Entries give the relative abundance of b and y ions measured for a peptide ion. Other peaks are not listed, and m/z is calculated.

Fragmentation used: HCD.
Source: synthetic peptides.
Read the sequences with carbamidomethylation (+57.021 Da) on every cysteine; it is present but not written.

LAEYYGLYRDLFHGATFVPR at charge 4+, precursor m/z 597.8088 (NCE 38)
    175.119|35 = y1+
    185.128|37 = b2+
    186.124|2 = y3++
    272.172|25 = y2+
    310.182|2 = y5++
    314.171|4 = b3+
    371.240|6 = y3+
    442.741|33 = y8++
    518.309|16 = y4+
    619.356|26 = y5+
    690.393|28 = y6+
    692.355|3 = y17+++
    747.415|100 = y7+
    789.912|10 = y13++
    821.407|4 = b13++
    846.454|9 = y14++
    874.965|48 = y15++
    884.474|21 = y8+
    956.497|44 = y16++
    1031.542|8 = y9+
    1038.029|12 = y17++

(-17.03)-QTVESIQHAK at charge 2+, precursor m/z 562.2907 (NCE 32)
    147.113|14 = y1+
    213.087|4 = b2+
    218.150|20 = y2+
    298.679|1 = y5++
    312.155|22 = b3+
    342.195|7 = y6++
    355.209|39 = y3+
    406.717|17 = y7++
    441.198|20 = b4+
    456.251|13 = y8++
    483.267|32 = y4+
    506.775|2 = y9++
    528.230|11 = b5+
    596.352|30 = y5+
    641.314|2 = b6+
    683.383|100 = y6+
    812.426|60 = y7+
    906.432|6 = b8+
    911.495|6 = y8+
    977.469|5 = b9+

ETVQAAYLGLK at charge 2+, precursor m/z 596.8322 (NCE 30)
    147.113|64 = y1+
    231.098|23 = b2+
    260.197|13 = y2+
    317.218|32 = y3+
    430.302|21 = y4+
    432.253|11 = y8++
    481.787|6 = y9++
    593.366|27 = y5+
    664.403|52 = y6+
    735.440|100 = y7+
    863.499|61 = y8+
    962.567|25 = y9+

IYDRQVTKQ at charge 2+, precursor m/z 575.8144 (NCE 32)
    147.076|100 = y1+
    275.171|39 = y2+
    376.219|27 = y3+
    676.341|22 = b5+
    775.410|52 = b6+
    874.474|21 = y7+
    876.457|89 = b7+
    1004.552|83 = b8+

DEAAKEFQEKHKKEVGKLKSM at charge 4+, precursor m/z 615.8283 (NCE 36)
    150.058|26 = y1+
    237.090|27 = y2+
    245.077|100 = b2+
    316.114|37 = b3+
    332.197|5 = y6++
    365.185|19 = y3+
    381.731|8 = y7++
    387.151|8 = b4+
    428.920|5 = y11+++
    446.252|1 = y8++
    471.618|4 = y12+++
    478.269|7 = y4+
    510.300|6 = y9++
    523.939|2 = b13+++
    557.319|2 = y14+++
    566.953|3 = b14+++
    574.347|7 = y10++
    599.976|5 = b15+++
    606.364|7 = y5+
    642.876|13 = y11++
    644.289|5 = b6+
    649.356|7 = y16+++
    663.386|16 = y6+
    692.054|13 = y17+++
    699.376|3 = b18+++
    706.924|5 = y12++
    715.733|14 = y18+++
    721.357|4 = b12++
    739.412|20 = y19+++
    742.074|4 = b19+++
    762.454|8 = y7+
    771.085|3 = b20+++
    771.445|6 = y13++
    785.405|1 = b13++
    835.475|3 = y14++
    849.926|2 = b14++
    891.497|7 = y8+
    909.009|7 = y15++
    973.530|6 = y16++
    1019.592|4 = y9+
    1037.578|1 = y17++

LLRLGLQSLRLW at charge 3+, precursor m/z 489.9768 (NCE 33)
    205.097|8 = y1+
    227.175|4 = b2+
    277.195|4 = b5++
    318.181|5 = y2+
    333.737|4 = b6++
    337.703|1 = y5++
    383.277|9 = b3+
    397.766|2 = b7++
    474.282|16 = y3+
    496.361|3 = b4+
    553.382|56 = b5+
    575.875|11 = b10++
    587.366|22 = y4+
    621.378|33 = y10++
    632.417|2 = b11++
    666.466|49 = b6+
    674.398|100 = y5+
    677.919|44 = y11++
    794.525|5 = b7+
    802.457|18 = y6+
    881.557|1 = b8+

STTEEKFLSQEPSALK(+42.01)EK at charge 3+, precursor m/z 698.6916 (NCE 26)
    147.113|3 = y1+
    189.087|11 = b2+
    276.155|1 = y2+
    407.737|56 = y7++
    446.261|8 = y3+
    548.220|3 = b5+
    559.345|7 = y4+
    576.283|3 = b10++
    630.382|8 = y5+
    640.804|6 = b11++
    676.315|3 = b6+
    717.414|12 = y6+
    773.927|4 = y13++
    814.467|100 = y7+
    823.383|7 = b7+
    838.449|6 = y14++
    902.970|5 = y15++
    936.467|12 = b8+
    943.509|14 = y8+
    953.494|17 = y16++
    1023.499|5 = b9+
    1071.568|3 = y9+
    1151.558|5 = b10+
    1158.600|5 = y10+
    1280.600|9 = b11+

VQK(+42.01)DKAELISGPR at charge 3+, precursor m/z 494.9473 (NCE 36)
    175.119|7 = y1+
    228.134|13 = b2+
    272.172|5 = y2+
    329.193|18 = y3+
    398.240|6 = b3+
    416.225|100 = y4+
    421.224|4 = b7++
    477.766|2 = b8++
    485.788|6 = y9++
    513.267|4 = b4+
    529.309|51 = y5+
    543.301|3 = y10++
    606.335|2 = b11++
    628.354|28 = y11++
    642.393|29 = y6+
    692.383|3 = y12++
    712.399|6 = b6+
    771.436|23 = y7+
    841.441|13 = b7+
    842.473|31 = y8+
    954.525|5 = b8+
    970.568|9 = y9+
    1067.609|1 = b9+
    1085.595|13 = y10+

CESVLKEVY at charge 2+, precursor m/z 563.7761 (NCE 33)
    182.081|100 = y1+
    281.150|15 = y2+
    290.081|54 = b2+
    377.113|28 = b3+
    423.705|15 = b7++
    473.239|3 = b8++
    476.181|17 = b4+
    538.287|24 = y4+
    589.265|13 = b5+
    651.371|20 = y5+
    717.360|8 = b6+
    750.440|5 = y6+
    837.472|13 = y7+
    846.403|39 = b7+
    945.471|22 = b8+

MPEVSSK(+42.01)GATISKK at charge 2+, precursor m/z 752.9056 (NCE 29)
    147.113|4 = y1+
    229.101|5 = b2+
    275.208|3 = y2+
    358.143|34 = b3+
    362.240|14 = y3+
    457.212|16 = b4+
    475.324|6 = y4+
    524.803|4 = y10++
    544.244|4 = b5+
    574.338|8 = y11++
    576.372|8 = y5+
    638.859|13 = y12++
    687.385|100 = y13++
    704.430|20 = y7+
    801.381|3 = b7+
    874.536|10 = y8+
    961.568|18 = y9+
    1048.600|63 = y10+
    1147.668|21 = y11+
    1276.711|17 = y12+
    1373.763|3 = y13+

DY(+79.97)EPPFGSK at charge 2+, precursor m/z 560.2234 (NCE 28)
    147.113|15 = y1+
    234.145|7 = y2+
    291.166|9 = y3+
    316.674|3 = y6++
    359.064|44 = b2+
    438.235|5 = y4+
    488.106|26 = b3+
    535.287|20 = y5+
    585.159|2 = b4+
    632.340|100 = y6+
    761.383|14 = y7+

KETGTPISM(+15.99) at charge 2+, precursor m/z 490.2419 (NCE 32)
    166.053|77 = y1+
    253.085|100 = y2+
    258.145|5 = b2+
    359.193|6 = b3+
    416.214|3 = b4+
    463.222|19 = y4+
    517.262|27 = b5+
    614.314|4 = b6+
    727.398|22 = b7+
    814.430|5 = b8+

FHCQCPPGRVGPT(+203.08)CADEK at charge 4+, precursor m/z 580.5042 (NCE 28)
    147.113|13 = y1+
    276.155|41 = y2+
    285.135|100 = b2+
    287.116|10 = b4++
    367.131|6 = b5++
    391.182|2 = y3+
    445.165|21 = b3+
    462.219|3 = y4+
    529.587|3 = y13+++
    570.745|2 = b9++
    573.224|13 = b4+
    620.279|2 = b10++
    648.790|2 = b11++
    668.314|2 = y10++
    733.254|20 = b5+
    745.351|20 = y12++
    793.878|18 = y13++

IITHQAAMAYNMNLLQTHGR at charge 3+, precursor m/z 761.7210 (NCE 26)
    175.119|8 = y1+
    227.175|13 = b2+
    232.140|32 = y2+
    356.198|13 = y6++
    369.199|16 = y3+
    469.250|13 = b9++
    469.762|11 = y8++
    470.247|55 = y4+
    535.282|29 = y9++
    592.304|16 = y10++
    593.341|26 = b5+
    598.306|92 = y5+
    607.803|16 = b11++
    664.378|16 = b6+
    673.323|32 = b12++
    673.835|42 = y11++
    709.354|11 = y12++
    711.390|100 = y6+
    735.415|39 = b7+
    786.887|66 = b14++
    810.393|11 = y14++
    824.474|47 = y7+
    845.911|47 = y15++
    866.455|39 = b8+
    909.941|50 = y16++
    937.492|74 = b9+
    938.517|97 = y8+
    978.470|11 = y17++
    1028.994|39 = y18++
    1069.557|37 = y9+
    1183.600|16 = y10+